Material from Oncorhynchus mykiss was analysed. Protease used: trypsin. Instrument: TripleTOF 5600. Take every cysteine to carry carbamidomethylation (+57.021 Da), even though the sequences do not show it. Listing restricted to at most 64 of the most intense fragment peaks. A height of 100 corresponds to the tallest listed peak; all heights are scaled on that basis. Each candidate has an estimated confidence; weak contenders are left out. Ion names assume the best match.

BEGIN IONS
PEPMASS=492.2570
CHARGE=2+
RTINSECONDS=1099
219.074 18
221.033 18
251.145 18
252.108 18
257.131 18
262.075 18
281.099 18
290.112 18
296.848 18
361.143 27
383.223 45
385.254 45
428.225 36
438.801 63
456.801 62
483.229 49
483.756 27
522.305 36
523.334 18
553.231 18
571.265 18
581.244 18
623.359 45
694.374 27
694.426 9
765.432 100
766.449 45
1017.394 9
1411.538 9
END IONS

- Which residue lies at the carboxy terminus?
  Arginine (R).

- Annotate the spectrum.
  y3 at 385.254; y4 at 522.305; y5 at 623.359; y7 at 765.432; y7++ at 383.223; b3 at 290.112; b6-H2O at 581.244

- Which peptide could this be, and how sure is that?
  SMAATHPIR [very high]

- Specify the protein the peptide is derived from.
  14-3-3A1 protein (Q6UFZ1), residues 163 to 171; the same sequence is also encoded elsewhere (other genes: 2).

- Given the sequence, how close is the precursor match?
  Compared with the calculated m/z (492.2582), the error amounts to -2.4 ppm.

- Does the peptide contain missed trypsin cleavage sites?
  Missed cleavages: none.